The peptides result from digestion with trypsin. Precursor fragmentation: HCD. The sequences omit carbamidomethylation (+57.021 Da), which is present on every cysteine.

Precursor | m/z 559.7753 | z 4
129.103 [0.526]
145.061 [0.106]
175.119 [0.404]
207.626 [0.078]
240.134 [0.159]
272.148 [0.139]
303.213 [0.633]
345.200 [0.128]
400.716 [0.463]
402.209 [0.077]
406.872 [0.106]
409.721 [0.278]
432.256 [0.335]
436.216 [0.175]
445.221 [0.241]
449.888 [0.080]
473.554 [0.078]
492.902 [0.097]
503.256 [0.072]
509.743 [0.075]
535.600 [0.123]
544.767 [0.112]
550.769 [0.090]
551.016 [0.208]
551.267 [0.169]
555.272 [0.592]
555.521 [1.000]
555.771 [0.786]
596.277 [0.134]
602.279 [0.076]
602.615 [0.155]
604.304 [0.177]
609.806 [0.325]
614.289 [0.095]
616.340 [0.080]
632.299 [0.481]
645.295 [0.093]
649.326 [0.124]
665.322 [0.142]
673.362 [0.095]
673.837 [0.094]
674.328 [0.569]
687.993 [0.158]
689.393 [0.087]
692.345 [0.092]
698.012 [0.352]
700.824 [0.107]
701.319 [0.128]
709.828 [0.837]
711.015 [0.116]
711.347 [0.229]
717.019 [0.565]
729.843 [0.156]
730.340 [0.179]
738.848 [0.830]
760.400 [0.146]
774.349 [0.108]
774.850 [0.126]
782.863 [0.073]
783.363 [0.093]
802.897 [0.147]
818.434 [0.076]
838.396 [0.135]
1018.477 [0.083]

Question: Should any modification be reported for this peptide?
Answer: No, none to report.

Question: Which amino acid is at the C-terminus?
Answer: Arginine [R].

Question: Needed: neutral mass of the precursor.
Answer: 2235.072 Da, i.e. (m/z − 1.00728) × 4.

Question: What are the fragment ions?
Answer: 555.521: parent-NH3++++ | 709.828: b12++ | 738.848: y11++ | 555.771: parent-NH3++++ isotope | 303.213: y2+ | 555.272: parent-H2O++++ | 674.328: y10++ | 717.019: y17+++ | 632.299: b6+ | 400.716: y6-H2O++ | 175.119: y1+ | 698.012: y16+++ | 432.256: y3+ | 609.806: y9++ | 409.721: y6++ | 445.221: b8++ | 730.340: y11-NH3++ | 604.304: a6+ | 436.216: b8-H2O++ | 687.993: b17+++ | 729.843: y11-H2O++ | 602.615: b15+++ isotope | 802.897: y12++ | 760.400: b7+ | 665.322: y10-H2O++ | 272.148: y4-H2O++ | 838.396: b14++ | 701.319: b12-NH3++ | 345.200: y5++ | 774.850: b13++ isotope | 535.600: y12+++ | 774.349: b13++ | 700.824: b12-H2O++ | 145.061: b2+ | 406.872: y9+++ | 492.902: y11+++ | 614.289: b6-H2O+ | 645.295: b16+++ | 689.393: y5+ | 1018.477: b9+ | 449.888: y10+++ | 473.554: b12+++ | 207.626: y3-H2O++ | 402.209: b4+ | 818.434: y6+ | 602.279: b15+++ | 509.743: b9++ | 503.256: b5+

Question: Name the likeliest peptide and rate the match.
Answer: SGTRTEKEEERDEKEEKR - high, 99%

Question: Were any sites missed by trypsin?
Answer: It contains 5, located after R4, K7, R11, K14 and K17.

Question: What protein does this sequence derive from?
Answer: DNA (cytosine-5)-methyltransferase 1 (DNMT1, P26358), residues 227 to 244.

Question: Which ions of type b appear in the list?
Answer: b2, b4, b5, b6, b7, b8, b9, b12, b13, b14, b15, b16 and b17.